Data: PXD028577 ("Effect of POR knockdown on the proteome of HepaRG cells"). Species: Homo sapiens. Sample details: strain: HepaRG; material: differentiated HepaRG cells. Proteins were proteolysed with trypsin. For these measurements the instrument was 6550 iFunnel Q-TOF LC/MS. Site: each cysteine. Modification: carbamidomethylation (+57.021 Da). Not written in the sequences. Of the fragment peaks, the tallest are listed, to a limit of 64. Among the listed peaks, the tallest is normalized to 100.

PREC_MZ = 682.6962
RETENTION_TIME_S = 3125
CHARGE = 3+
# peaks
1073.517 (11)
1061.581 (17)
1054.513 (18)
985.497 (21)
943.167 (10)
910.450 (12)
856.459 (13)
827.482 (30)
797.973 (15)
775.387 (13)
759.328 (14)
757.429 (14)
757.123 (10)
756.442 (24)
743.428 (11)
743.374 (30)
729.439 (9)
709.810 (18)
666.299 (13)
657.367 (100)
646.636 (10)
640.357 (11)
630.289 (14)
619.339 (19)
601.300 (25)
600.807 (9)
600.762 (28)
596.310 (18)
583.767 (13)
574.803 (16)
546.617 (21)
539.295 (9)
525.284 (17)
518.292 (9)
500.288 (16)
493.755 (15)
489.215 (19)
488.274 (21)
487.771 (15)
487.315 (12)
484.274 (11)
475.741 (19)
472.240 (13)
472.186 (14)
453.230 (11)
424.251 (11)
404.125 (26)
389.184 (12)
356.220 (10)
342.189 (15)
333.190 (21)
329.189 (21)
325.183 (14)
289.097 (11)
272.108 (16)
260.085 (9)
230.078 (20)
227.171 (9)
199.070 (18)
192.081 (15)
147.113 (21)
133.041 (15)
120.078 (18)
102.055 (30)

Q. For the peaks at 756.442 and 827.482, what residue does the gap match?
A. Peak-to-peak difference 71.040; matches alanine (A), residue mass 71.037.

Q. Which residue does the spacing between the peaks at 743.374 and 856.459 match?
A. For a gap of 113.085, the match is leucine or isoleucine (L/I), with residue mass 113.084.

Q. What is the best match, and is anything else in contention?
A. {"LLCGADLLESFAVPNLWK": "near certain"}

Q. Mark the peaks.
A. 102.055 is imm(E), 120.078 is imm(F), 147.113 is y1, 227.171 is b2, 289.097 is internal-CGA, 329.189 is y5++, 333.190 is y2, 356.220 is internal-LLE, 404.125 is internal-CGAD, 424.251 is internal-VPNL, 487.771 is y8++, 630.289 is b6, 640.357 is y5-NH3, 657.367 is y5, 743.374 is b7, 756.442 is y6, 827.482 is y7, 856.459 is b8, 910.450 is y16++, 985.497 is b9, 1054.513 is b10-H2O, 1061.581 is y9